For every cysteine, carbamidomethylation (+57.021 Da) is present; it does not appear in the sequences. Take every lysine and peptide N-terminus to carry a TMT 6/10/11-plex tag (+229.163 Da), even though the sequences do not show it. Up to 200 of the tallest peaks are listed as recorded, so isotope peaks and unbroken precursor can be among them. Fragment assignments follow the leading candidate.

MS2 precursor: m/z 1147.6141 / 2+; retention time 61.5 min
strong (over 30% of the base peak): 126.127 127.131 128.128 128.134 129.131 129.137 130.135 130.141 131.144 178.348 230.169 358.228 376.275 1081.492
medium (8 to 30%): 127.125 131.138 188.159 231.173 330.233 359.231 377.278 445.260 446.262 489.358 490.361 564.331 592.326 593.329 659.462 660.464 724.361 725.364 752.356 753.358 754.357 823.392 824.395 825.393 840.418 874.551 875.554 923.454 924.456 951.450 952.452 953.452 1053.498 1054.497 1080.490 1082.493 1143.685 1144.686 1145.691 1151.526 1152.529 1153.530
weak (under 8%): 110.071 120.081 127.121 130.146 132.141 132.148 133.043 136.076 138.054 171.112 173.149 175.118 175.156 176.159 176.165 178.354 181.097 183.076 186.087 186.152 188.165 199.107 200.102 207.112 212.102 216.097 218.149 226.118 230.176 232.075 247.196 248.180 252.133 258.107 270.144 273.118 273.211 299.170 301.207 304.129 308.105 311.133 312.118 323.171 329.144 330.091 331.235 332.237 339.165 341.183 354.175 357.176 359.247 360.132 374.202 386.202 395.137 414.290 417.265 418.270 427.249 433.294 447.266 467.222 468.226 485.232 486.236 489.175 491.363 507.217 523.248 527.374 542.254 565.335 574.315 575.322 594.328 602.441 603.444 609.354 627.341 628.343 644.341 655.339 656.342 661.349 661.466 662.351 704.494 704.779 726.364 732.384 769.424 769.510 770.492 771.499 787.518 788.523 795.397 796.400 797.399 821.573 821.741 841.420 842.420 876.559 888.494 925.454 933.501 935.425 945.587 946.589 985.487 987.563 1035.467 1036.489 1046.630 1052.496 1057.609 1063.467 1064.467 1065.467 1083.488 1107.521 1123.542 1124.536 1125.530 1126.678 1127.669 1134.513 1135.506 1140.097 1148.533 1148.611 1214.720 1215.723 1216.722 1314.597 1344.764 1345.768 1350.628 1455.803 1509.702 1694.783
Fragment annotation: y1 +K 376.275; y2 +L 489.358; y3 +L 602.441; y4 +G 659.462; y5 +Q 787.518; y6 +S 874.551; y7 +A 945.587; y8 +T 1046.630; y9 +P 1143.685; y10 +A 1214.720; b1 +Q 358.228; b2 +S 445.260; b3 +F 592.326; b4 +C 752.356; b5 +A 823.392; b6 +Q 951.450; b7 +E 1080.490; b8 +A 1151.526; y1-NH3 359.247; y5-NH3 770.492; b2-H2O 427.249; b3-H2O 574.315; b7-NH3 1063.467; b8-NH3 1134.513; a1 330.233; a2 417.265; a3 564.331; a4 724.361; a5 795.397; a6 923.454; a7 1052.496; int. GL 171.112; int. PT-H2O 181.097; int. QG 186.087; int. PT 199.107; int. AQ 200.102; int. SQ 216.097; int. CA 232.075; int. APT-H2O 252.133; int. QE 258.107; int. APT 270.144; int. SQG 273.118; int. QGL 299.170; int. FC 308.105; int. AQE-H2O 311.133; int. AQE 329.144; int. APTA 341.183; int. PTAS 357.176; int. CAQ 360.132; int. SQGL 386.202; int. SFC 395.137; int. PTASQ 485.232; int. CAQE 489.175; int. PTASQG 542.254; imm(F) 120.081; imm(C(cam)) 133.043; cleaved tag 230.169; reporter ion 126.127; reporter ion 127.121; reporter ion 127.125; reporter ion 127.131; reporter ion 128.128; reporter ion 128.134; reporter ion 129.131; reporter ion 129.137; reporter ion 130.135; reporter ion 130.141; reporter ion 130.146; reporter ion 131.138; reporter ion 131.144; reporter ion isotope 132.141; reporter ion isotope 132.148; cleaved tag isotope 231.173; a1 isotope 331.235; a1 2nd isotope 332.237; b1 isotope 359.231; y1 isotope 377.278; a2 isotope 418.270; b2 isotope 446.262; b2 2nd isotope 447.266; y2 isotope 490.361; y2 2nd isotope 491.363; a3 isotope 565.335; b3-H2O isotope 575.322; b3 isotope 593.329; b3 2nd isotope 594.328; y3 isotope 603.444; y4 isotope 660.464; y4 2nd isotope 661.466; a4 isotope 725.364; a4 2nd isotope 726.364; b4 isotope 753.358; b4 2nd isotope 754.357; y5-NH3 isotope 771.499; y5 isotope 788.523; a5 isotope 796.400; a5 2nd isotope 797.399; b5 isotope 824.395; b5 2nd isotope 825.393; y6 isotope 875.554; y6 2nd isotope 876.559; a6 isotope 924.456; a6 2nd isotope 925.454; y7 isotope 946.589; b6 isotope 952.452; b6 2nd isotope 953.452; b7-NH3 isotope 1064.467; b7-NH3 2nd isotope 1065.467; y9 isotope 1144.686; y9 2nd isotope 1145.691
Suggested sequence: QSFCAQEAPTASQGLLK
Estimated probability: 99%
Also possible: none in contention
Modifications: only the fixed ones
Calculated monoisotopic mass: 2293.2142 Da
Intensity explained: 80%
Bond coverage: 16 of 16
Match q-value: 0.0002
From protein: TBC1 domain family member 9B (TBC1D9B, Q66K14)
Stretches of unproven order: none

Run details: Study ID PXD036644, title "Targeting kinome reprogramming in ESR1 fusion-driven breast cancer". Organisms in this study: Homo sapiens and Mus musculus. Conditions of this sample: material: patient-derived xenograft tumor; clinical group: ER-positive breast cancer; fraction: 05. The protease used was trypsin. Mass spectrometer: LTQ Orbitrap. Fragmentation method: HCD.